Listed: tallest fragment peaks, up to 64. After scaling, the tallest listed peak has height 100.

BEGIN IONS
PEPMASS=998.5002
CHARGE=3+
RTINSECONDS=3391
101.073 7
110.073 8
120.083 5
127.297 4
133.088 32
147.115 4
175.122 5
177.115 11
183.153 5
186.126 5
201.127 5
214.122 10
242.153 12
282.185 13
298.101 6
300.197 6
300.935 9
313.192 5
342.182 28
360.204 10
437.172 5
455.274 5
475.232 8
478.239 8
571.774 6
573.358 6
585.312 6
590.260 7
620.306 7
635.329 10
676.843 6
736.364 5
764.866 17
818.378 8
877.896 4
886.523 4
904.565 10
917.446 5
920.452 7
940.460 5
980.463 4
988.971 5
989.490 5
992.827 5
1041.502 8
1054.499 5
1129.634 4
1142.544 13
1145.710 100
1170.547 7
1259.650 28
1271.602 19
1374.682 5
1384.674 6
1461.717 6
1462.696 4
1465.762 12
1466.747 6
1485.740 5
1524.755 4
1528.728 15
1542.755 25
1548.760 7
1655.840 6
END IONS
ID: DAEIRPGSMGQPLLPEFTHVIDDN[Deamidated]GQR
Confidence: 0.90
Elemental formula: C128H201N37O44S | Precursor error: +14.7 ppm | Explained intensity: 24% | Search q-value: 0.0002 | Neutral mass: 2992.479 Da
Matched peaks:
101.07,imm Q
110.07,imm H
120.08,imm F
175.12,y1
360.20,y3
475.23,y4
571.77,b11(2+)
585.31,b5
590.26,y5
620.31,b12(2+)
676.84,b13(2+)
764.87,y13(2+)
818.38,y7
917.45,y8
992.83,precursor-NH3(3+)
1054.50,y9
1142.54,b11
1465.76,b14
1528.73,y13

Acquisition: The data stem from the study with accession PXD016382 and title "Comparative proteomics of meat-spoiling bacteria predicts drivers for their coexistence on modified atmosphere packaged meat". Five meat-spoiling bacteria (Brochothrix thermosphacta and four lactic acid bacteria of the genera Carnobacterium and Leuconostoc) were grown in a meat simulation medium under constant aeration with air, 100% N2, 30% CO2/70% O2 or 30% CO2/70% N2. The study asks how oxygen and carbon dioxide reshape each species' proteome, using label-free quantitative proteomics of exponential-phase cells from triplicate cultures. Conditions of this sample: material: bacterial cells; medium: meat simulation medium; time: exponential growth phase. The proteins were cleaved with trypsin. The instrument was Q Exactive HF-X, and the fragmentation method was HCD.